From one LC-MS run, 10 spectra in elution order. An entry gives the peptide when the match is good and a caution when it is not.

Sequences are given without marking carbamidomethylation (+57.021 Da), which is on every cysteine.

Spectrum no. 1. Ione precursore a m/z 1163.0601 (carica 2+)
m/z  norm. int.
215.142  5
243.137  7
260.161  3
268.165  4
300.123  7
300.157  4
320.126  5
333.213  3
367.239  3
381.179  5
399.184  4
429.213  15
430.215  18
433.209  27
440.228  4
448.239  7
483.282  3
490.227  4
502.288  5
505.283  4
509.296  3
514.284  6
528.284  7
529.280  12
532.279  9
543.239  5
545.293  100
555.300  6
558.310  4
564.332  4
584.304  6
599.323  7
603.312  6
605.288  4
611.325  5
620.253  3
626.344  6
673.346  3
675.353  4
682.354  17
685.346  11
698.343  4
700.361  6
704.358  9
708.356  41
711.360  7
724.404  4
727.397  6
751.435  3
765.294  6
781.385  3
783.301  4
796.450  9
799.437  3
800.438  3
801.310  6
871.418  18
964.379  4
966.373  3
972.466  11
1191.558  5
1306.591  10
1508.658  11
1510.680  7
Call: LEW[Trp->Kynurenin]VASISGGVSYTYYPDSVK
Confidence: low, 50%
Fragment assignments: 215.142 (a2), 243.137 (b2), 320.126 (internal EW[Trp->Kynurenin]), 333.213 (y3), 433.209 (b3), 448.239 (y4), 490.227 (internal EW[Trp->Kynurenin]VA), 532.279 (b4), 545.293 (y5), 603.312 (b5), 708.356 (y6), 871.418 (y7), 972.466 (y8)

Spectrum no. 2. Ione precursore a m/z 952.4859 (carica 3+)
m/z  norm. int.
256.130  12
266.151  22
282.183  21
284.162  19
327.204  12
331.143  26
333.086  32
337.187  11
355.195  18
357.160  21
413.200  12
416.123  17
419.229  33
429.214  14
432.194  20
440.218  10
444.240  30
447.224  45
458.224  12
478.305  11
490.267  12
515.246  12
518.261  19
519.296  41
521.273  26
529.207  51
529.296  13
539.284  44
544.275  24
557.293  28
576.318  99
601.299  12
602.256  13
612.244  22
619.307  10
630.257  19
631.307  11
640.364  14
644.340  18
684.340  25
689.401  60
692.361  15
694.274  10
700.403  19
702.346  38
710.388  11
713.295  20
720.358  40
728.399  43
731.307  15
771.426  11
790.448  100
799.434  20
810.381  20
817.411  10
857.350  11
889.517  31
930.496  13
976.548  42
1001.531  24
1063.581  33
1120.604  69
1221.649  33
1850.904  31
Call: TAPSVYPLAPGTALKS[Phospho]NSMVTLGCLVK
Confidence: low, 40%
Other possibilities: TAPSVYPLAPGT[Phospho]ALKSNSMVTLGCLVK [very low, 20%]; TAPSVYPLAPGTALKSNS[Phospho]MVTLGCLVK [very low, 15%]; T[Phospho]APSVYPLAPGTALKSNSMVTLGCLVK [very low, 10%]
Fragment assignments, assuming the first: 256.130 (internal APS), 266.151 (internal PSV-H2O), 282.183 (internal PLA), 284.162 (internal PSV), 331.143 (internal LGC), 355.195 (internal APSV), 432.194 (internal NSMV), 447.224 (internal PSVY), 519.296 (y4), 544.275 (internal PSVYP), 576.318 (y5), 601.299 (b6-H2O), 619.307 (b6), 689.401 (y6), 790.448 (y7), 889.517 (y8)

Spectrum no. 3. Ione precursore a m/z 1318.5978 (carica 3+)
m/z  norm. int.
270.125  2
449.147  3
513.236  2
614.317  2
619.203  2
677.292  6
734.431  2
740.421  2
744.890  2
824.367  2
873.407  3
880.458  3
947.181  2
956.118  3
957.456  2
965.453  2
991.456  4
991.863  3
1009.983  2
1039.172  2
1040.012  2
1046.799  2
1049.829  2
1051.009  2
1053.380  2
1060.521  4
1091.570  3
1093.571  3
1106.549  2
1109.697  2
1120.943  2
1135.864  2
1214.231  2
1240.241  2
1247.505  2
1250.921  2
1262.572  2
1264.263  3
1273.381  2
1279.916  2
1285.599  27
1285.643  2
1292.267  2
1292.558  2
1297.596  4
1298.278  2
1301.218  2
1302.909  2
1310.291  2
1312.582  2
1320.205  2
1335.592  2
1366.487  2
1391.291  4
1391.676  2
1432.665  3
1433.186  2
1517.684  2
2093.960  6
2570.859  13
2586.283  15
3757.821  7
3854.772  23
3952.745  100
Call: SKNAEM[Oxidation]FPS[Phospho]PT[Phospho]PPLVSPTAVIEEENDDSVREFSR with an M+2 precursor
Confidence: low, 45%
Fragment assignments: 513.236 (b5-NH3), 677.292 (b6), 824.367 (b7), 880.458 (y7), 1335.592 (y11-H2O), 1366.487 (b11), 1432.665 (y25^2+), 2586.283 (y23)

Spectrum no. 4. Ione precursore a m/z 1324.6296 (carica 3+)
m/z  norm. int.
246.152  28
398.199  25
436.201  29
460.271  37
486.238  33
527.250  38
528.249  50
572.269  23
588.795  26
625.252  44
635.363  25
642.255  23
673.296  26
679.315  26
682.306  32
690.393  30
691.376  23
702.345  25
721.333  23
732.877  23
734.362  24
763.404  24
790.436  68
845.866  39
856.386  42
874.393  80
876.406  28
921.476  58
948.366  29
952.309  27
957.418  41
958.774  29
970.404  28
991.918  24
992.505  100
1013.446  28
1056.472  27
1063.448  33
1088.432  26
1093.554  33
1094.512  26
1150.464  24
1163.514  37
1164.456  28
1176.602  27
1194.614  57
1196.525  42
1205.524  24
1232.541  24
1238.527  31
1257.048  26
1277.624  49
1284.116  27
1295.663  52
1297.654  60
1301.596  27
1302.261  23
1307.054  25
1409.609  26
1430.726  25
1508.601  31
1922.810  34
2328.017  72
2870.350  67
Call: NSITENNTTTSTDNNTM[Oxidation]TTTTTTTITTTAMTSAAELAK with an M+1 precursor
Confidence: low, 45%
Other possibilities: NSITENNTTTSTDNN[Deamidated]TM[Oxidation]TTTTTTTITTTAMTSAAELAK [very low, 5%]; NSITENNTTTSTDN[Deamidated]NTM[Oxidation]TTTTTTTITTTAMTSAAELAK [very low, 5%]
Fragment assignments, assuming the first: 398.199 (b4-H2O), 460.271 (y4), 527.250 (b5-H2O), 528.249 (b5-H2O isotope), 588.795 (y12-H2O^2+), 790.436 (y8), 856.386 (b8-H2O), 874.393 (b8), 921.476 (y9), 957.418 (b9-H2O), 992.505 (y10), 1093.554 (y11), 1163.514 (b11), 1176.602 (y12-H2O), 1194.614 (y12), 1277.624 (y13-H2O), 1295.663 (y13)

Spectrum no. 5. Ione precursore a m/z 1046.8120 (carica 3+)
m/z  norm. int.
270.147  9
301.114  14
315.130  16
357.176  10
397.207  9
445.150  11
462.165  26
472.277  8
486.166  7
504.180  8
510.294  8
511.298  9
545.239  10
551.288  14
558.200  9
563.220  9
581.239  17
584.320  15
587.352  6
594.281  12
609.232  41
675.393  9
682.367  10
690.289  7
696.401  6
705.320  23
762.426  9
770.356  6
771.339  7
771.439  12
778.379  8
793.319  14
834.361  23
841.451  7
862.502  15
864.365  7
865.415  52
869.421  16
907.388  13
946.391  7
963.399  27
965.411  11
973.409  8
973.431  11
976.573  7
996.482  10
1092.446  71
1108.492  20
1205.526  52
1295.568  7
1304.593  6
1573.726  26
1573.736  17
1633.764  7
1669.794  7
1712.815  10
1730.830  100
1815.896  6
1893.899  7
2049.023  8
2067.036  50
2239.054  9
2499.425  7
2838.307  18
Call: NAEM[Oxidation]FPSPT[Phospho]PPLVSPTAVIEEENDDSVR with an M+1 precursor
Confidence: low, 50%
Other possibilities: NAEM[Oxidation]FPSPTPPLVS[Phospho]PTAVIEEENDDSVR with an M+1 precursor [very low, 35%]
Protein match: Protein SRL3 (SRL3, P36167)
Protein's organism: Saccharomyces cerevisiae
Fragment assignments, assuming the first: 270.147 (internal PTA), 315.130 (b3), 357.176 (internal SPTA), 462.165 (b4), 545.239 (b5-CH4SO), 581.239 (a5), 609.232 (b5), 705.320 (y6), 793.319 (b7), 834.361 (y7), 963.399 (y8), 973.409 (b9-H3PO4), 1092.446 (y9), 1205.526 (y10), 1304.593 (y11), 1573.736 (y14), 2049.023 (y19-H2O), 2067.036 (y19)

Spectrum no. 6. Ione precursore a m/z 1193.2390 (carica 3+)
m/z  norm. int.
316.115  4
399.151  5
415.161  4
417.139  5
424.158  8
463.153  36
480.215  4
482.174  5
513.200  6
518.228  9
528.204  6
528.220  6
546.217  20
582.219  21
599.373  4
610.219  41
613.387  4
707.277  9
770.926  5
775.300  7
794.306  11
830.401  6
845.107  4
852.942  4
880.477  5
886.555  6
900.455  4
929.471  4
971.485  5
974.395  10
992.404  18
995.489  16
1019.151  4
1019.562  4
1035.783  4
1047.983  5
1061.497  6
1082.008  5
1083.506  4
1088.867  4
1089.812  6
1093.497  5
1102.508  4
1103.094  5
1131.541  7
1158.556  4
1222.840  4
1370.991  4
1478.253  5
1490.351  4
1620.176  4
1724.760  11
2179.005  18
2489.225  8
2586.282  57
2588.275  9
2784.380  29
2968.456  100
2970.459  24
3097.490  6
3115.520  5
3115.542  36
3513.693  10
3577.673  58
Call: N[Deamidated]AEM[Oxidation]FPSPTPPLVSPTAVIEEENDDSVREFSR
Confidence: fairly high, 85%
Share of listed intensity explained: 60%
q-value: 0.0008
Protein match: Protein SRL3 (SRL3, P36167)
Protein's organism: Saccharomyces cerevisiae
Order not fixed by the main ion series: N1-E3, P8-T9, P11-V18, I19-D24, S26-R32
Fragment assignments: 316.115 (b3), 399.151 (b4-CH4SO), 424.158 (internal EM[Oxidation]F), 463.153 (b4), 610.219 (b5), 707.277 (b6), 794.306 (b7), 880.477 (y7), 974.395 (b9-H2O), 992.404 (b9), 995.489 (y8), 1082.008 (y19-NH3^2+), 1093.497 (y9-NH3), 1131.541 (y20-NH3^2+), 1724.760 (y14), 2489.225 (y22), 2586.282 (y23), 2784.380 (y25), 2968.456 (y27), 3097.490 (y28-H2O), 3115.520 (y28), 3577.673 (prec)

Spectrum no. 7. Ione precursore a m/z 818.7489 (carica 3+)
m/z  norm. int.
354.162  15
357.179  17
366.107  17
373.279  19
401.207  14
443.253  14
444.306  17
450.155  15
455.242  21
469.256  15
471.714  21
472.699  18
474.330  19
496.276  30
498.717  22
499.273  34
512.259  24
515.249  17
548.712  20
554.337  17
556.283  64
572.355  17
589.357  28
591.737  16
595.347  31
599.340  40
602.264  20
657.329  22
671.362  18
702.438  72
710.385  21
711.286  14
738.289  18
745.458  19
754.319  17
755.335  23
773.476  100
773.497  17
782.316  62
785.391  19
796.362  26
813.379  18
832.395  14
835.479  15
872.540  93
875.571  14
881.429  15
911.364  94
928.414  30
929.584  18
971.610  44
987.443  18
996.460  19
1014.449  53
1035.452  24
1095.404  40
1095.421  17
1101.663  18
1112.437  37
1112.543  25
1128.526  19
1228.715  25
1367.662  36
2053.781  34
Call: RT[Phospho]QSTQENSLQEVVAIDTLLK with an M+1 precursor
Confidence: low, 40%
Other possibilities: RTQS[Phospho]TQENSLQEVVAIDTLLK with an M+1 precursor [very low, 35%]; RTQST[Phospho]QENSLQEVVAIDTLLK with an M+1 precursor [very low, 20%]
Protein match: Protein SRL3 (SRL3, P36167)
Protein's organism: Saccharomyces cerevisiae
Fragment assignments, assuming the first: 357.179 (internal QEV), 373.279 (y3), 455.242 (b4-H3PO4), 474.330 (y4), 556.283 (b5-H3PO4), 589.357 (y5), 702.438 (y6), 754.319 (a6), 773.476 (y7), 782.316 (b6), 813.379 (b7-H3PO4), 872.540 (y8), 911.364 (b7), 971.610 (y9), 1014.449 (b9-H3PO4), 1095.404 (b9-NH3), 1112.437 (b9), 1228.715 (y11)

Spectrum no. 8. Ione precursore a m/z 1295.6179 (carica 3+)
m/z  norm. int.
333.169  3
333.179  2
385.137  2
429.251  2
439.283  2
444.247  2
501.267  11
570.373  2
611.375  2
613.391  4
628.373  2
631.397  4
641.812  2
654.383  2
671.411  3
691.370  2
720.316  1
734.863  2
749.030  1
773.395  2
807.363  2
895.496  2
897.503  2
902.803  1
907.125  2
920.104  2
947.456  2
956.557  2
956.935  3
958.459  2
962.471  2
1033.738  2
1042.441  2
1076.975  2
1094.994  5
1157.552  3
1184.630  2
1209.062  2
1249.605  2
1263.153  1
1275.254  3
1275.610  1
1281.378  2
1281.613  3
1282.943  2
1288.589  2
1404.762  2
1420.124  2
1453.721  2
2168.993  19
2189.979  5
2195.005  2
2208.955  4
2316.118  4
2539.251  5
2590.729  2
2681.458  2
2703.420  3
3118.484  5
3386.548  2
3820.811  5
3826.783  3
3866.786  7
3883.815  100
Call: KQVTLTCMVTDFM[Oxidation]PEDIYVEWTNN[Deamidated]GKTELNYK
Confidence: low, 55%
Other possibilities: KQVTLTCM[Oxidation]VTDFMPEDIYVEWTN[Deamidated]NGKTELNYK [very low, 20%]; KQVTLTCMVTDFM[Oxidation]PEDIYVEWTN[Deamidated]NGKTELNYK [very low, 10%]
Fragment assignments, assuming the first: 641.812 (y11^2+), 654.383 (b6-NH3), 671.411 (b6), 734.863 (y12^2+), 895.496 (y7), 956.935 (b16^2+), 962.471 (b8), 1094.994 (b18^2+), 1157.552 (y19^2+), 1209.062 (b20^2+)

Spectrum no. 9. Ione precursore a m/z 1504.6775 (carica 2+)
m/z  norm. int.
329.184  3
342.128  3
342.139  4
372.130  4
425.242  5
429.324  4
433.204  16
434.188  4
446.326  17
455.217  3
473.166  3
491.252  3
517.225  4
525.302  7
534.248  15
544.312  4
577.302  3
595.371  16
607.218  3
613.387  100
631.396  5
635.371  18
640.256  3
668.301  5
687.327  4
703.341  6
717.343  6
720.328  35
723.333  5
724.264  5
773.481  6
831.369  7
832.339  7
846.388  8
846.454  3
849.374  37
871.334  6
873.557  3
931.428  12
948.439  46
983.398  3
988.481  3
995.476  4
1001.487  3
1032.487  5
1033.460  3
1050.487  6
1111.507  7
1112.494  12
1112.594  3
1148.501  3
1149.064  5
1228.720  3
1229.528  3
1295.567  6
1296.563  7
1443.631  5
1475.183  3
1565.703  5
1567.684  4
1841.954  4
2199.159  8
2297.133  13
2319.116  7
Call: QVTLTCM[Oxidation]VTDFMPEDIYVEWTNN[Deamidated]GK
Confidence: low, 50%
Fragment assignments: 329.184 (b3), 342.128 (internal PED), 425.242 (b4-NH3), 433.204 (y4), 473.166 (internal MPED), 491.252 (internal DIYV), 517.225 (y5-NH3), 525.302 (b5-H2O), 534.248 (y5), 703.341 (b6), 717.343 (internal PEDIYV), 720.328 (y6), 831.369 (y7-H2O), 832.339 (y7-NH3), 849.374 (y7), 931.428 (b8-H2O), 948.439 (y8), 1032.487 (b9-H2O), 1033.460 (b9-NH3), 1050.487 (b9), 1111.507 (y9), 1148.501 (b10-NH3), 1295.567 (b11-NH3), 1296.563 (b11-NH3 isotope), 1443.631 (b12), 1565.703 (y13)

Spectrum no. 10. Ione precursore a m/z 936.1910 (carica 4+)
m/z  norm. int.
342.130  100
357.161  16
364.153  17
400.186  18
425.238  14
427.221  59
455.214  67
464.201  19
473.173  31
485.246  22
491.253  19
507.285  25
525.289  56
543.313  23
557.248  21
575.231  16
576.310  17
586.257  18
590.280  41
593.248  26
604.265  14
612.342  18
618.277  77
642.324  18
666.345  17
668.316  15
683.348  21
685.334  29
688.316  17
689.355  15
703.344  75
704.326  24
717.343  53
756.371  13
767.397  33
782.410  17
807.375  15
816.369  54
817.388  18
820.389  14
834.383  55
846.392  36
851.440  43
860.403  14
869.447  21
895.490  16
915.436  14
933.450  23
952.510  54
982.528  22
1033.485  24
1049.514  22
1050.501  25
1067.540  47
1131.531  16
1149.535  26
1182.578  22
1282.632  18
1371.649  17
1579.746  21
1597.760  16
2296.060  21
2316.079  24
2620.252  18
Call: QVTLTCMVTDFMPEDIYVEWTNN[Deamidated]GKTELNYK with an M+1 precursor
Confidence: fairly high, 90%
Share of listed intensity explained: 55%
Order not fixed by the main ion series: Q1-T5, T9-D10, F11-V18, E19-W20, T21-N22, E27-K31
Fragment assignments: 342.130 (internal PED), 364.153 (internal TDF), 425.238 (b4-NH3), 455.214 (internal PEDI), 473.173 (internal MPED), 491.253 (internal DIYV), 543.313 (b5), 618.277 (internal PEDIY), 666.345 (y5), 685.334 (b6-H2O), 703.344 (b6), 717.343 (internal PEDIYV), 767.397 (y6), 816.369 (b7-H2O), 834.383 (b7), 895.490 (y7), 915.436 (b8-H2O), 933.450 (b8), 952.510 (y8), 1049.514 (y9-H2O), 1050.501 (y9-NH3), 1067.540 (y9), 1131.531 (b10-H2O), 1149.535 (b10), 1282.632 (y11), 1579.746 (y13-H2O), 1597.760 (y13), 2296.060 (y19-H2O)

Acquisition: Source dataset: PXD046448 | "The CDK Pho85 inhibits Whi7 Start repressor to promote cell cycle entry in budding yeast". Material from Saccharomyces cerevisiae was analysed. Sample conditions: genotype: wild type. The enzyme used for digestion was trypsin.